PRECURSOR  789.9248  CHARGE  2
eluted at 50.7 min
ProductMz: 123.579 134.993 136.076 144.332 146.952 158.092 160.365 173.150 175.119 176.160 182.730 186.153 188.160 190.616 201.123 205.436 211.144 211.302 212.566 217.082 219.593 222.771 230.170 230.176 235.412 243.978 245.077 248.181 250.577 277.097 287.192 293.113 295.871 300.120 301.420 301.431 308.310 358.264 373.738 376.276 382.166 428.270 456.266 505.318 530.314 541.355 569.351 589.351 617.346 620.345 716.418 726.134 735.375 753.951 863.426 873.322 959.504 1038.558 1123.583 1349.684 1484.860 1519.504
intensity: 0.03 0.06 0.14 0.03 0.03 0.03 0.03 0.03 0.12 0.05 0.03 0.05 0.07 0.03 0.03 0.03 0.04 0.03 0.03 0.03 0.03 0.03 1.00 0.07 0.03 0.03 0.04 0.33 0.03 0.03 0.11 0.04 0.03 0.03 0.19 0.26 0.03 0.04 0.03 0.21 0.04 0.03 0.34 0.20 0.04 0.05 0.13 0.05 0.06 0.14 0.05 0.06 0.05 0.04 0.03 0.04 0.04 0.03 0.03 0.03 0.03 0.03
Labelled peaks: 230.170 is whole tag; 358.264 is y1-H2O; 376.276 is y1; 428.270 is a2; 456.266 is b2; 505.318 is y2; 541.355 is a3; 569.351 is b3; 620.345 is y3; 716.418 is b4; 735.375 is y4; 863.426 is y5; 959.504 is b6; 1123.583 is y7
Putative peptide: (+229.16)-PELFQDDEK(+229.16) (very high)
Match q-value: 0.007; Precursor neutral mass: 1577.835 Da

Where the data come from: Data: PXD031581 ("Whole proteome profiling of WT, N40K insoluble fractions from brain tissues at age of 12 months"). Taxon: Mus musculus. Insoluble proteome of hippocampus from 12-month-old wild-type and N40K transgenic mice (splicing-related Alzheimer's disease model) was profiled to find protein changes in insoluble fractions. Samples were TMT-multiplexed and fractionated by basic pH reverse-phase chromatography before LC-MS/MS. Hippocampus extracted with RIPA; insoluble pellet in 8 M urea/2% SDS, in-gel digestion, TMT labeling, basic pH RP-HPLC into 80 fractions, 2.5 h C18 nanoLC gradient, Q Exactive HF data-dependent MS/MS. Sample conditions: run type: fraction series; material: hippocampus; time: 12 months of age; extract: RIPA-insoluble fraction (8 M urea, 2% SDS); tmt mix: wild type and N40K transgenic; fraction: 35. Proteolytic enzyme: trypsin. The spectra come from Q Exactive HF, and fragmentation was by HCD.